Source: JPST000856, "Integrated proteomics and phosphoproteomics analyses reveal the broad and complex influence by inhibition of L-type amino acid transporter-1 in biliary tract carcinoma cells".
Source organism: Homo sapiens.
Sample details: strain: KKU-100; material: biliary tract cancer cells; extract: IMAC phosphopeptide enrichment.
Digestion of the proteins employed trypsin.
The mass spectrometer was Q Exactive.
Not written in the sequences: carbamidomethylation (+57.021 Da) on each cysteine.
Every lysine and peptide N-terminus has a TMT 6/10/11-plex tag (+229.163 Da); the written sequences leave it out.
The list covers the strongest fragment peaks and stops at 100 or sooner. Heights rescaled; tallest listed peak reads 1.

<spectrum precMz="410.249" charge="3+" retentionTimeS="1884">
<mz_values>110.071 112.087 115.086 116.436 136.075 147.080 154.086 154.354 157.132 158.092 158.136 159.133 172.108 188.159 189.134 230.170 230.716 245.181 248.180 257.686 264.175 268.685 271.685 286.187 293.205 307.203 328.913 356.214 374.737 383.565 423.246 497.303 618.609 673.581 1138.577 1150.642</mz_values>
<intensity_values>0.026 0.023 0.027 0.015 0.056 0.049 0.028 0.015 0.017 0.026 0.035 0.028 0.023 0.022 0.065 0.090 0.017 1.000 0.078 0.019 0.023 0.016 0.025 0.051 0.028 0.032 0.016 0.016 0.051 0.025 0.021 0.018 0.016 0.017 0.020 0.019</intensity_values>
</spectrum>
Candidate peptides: no peptide assigned